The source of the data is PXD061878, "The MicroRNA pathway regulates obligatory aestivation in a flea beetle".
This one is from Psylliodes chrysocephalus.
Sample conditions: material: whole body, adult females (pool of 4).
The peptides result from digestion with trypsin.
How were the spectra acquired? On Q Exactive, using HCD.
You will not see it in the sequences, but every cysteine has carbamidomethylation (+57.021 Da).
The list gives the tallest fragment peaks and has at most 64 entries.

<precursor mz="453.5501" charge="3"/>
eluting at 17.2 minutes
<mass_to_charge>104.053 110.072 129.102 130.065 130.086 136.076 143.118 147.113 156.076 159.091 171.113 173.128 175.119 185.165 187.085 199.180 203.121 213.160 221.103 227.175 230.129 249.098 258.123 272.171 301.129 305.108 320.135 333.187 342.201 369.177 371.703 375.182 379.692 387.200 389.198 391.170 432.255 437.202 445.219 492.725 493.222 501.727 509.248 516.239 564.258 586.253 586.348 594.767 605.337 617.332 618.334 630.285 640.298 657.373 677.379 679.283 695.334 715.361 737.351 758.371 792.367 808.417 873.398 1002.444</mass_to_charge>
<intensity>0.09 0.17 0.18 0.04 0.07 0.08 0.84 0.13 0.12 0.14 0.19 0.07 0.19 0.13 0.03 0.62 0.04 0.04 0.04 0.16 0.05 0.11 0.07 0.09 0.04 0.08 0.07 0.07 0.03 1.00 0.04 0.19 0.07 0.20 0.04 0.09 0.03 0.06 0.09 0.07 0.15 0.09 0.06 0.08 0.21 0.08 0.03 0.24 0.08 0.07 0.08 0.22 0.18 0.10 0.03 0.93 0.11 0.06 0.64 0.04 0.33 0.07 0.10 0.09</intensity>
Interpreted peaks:
- y1 +R, 175.119
- y3 +PD, 387.200
- y4 +E, 516.239
- y6 +NK, 758.371
- y6++, 379.692
- y7 +D, 873.398
- y7++, 437.202
- y8 +E, 1002.444
- y8++, 501.727
- y9++ +W, 594.767
- y10++ +A, 630.285
- b2 +VA, 171.113
- y8-H2O++, 492.725
- y9-NH3++, 586.253
- a2, 143.118
- W immonium, 159.091
Assignment: VAWEDNKEPDR
Match confidence: confident
Mods: none; Molecular formula: C58H87N17O21; Theoretical neutral mass: 1357.6262 Da; Mass error: +1.6 ppm; Explained intensity: 27%; Bonds covered: 8 of 10; Neutral mass: 1357.628 Da; Stretches of unproven order: N6-K7, P9-D10
Probable second peptide in the scan: ILDACGTR, 2+, precursor 453.23. Ions: b2 227.175, y3 333.187, b3 342.201, y5 564.258, y6 679.283, y7 792.367